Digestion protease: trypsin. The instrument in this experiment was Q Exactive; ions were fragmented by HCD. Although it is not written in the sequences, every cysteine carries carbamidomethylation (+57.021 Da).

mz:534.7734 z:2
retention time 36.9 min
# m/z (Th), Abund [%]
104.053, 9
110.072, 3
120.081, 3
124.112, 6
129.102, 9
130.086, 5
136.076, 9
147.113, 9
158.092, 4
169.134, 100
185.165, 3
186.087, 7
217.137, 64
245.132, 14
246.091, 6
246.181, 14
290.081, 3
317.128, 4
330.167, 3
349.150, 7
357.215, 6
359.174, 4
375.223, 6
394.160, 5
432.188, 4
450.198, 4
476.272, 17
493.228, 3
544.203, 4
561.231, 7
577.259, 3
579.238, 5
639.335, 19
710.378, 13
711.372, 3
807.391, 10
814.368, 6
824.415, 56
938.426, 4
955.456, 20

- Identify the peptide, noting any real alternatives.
  LMNAYTEVK
Confidence: 99%
Other possibilities: none close

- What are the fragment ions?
  104.05 -> immonium M; 129.10 -> y1-H2O; 130.09 -> y1-NH3; 136.08 -> immonium Y; 147.11 -> y1; 158.09 -> NA-CO internal; 186.09 -> NA internal; 217.14 -> a2; 245.13 -> b2; 246.09 -> MN internal; 246.18 -> y2; 317.13 -> MNA internal; 330.17 -> TEV internal; 349.15 -> NAY internal; 357.22 -> y3-H2O; 359.17 -> b3; 375.22 -> y3; 394.16 -> YTE internal; 450.20 -> NAYT internal; 476.27 -> y4; 493.23 -> YTEV internal; 639.34 -> y5; 710.38 -> y6; 807.39 -> y7-NH3; 824.42 -> y7; 938.43 -> y8-NH3; 955.46 -> y8